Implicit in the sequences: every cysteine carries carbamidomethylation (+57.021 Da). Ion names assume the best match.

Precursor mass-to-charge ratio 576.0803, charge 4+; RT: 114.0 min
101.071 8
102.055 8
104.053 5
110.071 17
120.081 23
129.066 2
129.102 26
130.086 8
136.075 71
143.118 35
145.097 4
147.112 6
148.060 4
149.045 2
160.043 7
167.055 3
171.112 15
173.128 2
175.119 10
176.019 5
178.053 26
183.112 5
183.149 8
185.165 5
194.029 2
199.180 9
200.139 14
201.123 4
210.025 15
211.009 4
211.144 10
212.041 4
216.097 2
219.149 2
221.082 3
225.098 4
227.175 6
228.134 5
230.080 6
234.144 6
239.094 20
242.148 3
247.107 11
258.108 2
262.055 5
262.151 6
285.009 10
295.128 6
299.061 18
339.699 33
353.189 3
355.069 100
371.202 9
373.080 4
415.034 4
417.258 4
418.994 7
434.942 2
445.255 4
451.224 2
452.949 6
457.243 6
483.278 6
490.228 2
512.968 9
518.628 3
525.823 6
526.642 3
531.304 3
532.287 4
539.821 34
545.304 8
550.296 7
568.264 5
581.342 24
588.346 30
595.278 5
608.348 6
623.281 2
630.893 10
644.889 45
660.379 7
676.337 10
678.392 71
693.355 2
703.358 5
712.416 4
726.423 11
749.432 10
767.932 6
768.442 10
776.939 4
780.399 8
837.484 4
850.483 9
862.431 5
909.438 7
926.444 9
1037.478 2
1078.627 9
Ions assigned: 147.11 y1 +K; 234.14 y2 +S; 371.20 y3 +H; 581.34 y5 +PL; 678.39 y6 +P; 339.70 y6²⁺; 749.43 y7 +A; 850.48 y8 +T; 837.48 b7; 483.28 b8²⁺ +Q; 1078.63 b9 +L; 539.82 b9²⁺; 588.35 b10²⁺ +P; 644.89 b11²⁺ +I; 726.42 b12²⁺ +Y; 776.94 b13²⁺ +T; 129.10 y1-H2O; 130.09 y1-NH3; 353.19 y3-H2O; 660.38 y6-H2O; 120.08 b2-H2O²⁺; 531.30 b9-NH3²⁺; 767.93 b13-H2O²⁺; 183.15 internal-LP-CO; 211.14 internal-LP; 225.10 internal-HS; 242.15 internal-QL; 445.26 internal-PPLH; 532.29 internal-PPLHS; 101.07 imm(Q); 110.07 imm(H); 136.08 imm(Y)
Candidate sequences: {"KQLVRPDQLPIYTAPPLHSK": "99%"}
Precursor error: -3.6 ppm; Backbone bonds with an ion: 12 of 19; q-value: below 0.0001; Species: Mus musculus; Observed mass: 2300.292 Da; Order taken from the database: K1-D7, P16-L17
Likely interfering peptide: AVGLISHVLEQNQEGDAAYRK, charge 4, m/z 575.30; its peaks: 171.11 b2; 228.13 b3; 608.35 y5; 780.40 y7; 909.44 y8

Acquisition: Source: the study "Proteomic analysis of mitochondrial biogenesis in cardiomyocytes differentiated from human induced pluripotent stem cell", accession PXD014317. The study's record names Homo sapiens and Mus musculus. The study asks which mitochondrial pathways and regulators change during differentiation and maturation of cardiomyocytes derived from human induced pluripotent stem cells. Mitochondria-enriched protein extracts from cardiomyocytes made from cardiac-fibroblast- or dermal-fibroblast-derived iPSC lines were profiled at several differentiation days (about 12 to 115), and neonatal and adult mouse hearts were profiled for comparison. Sample details: material: heart; time: adult (90 days); extract: mitochondria-enriched protein extract. The peptides result from digestion with trypsin. Mass spectrometer: Q Exactive.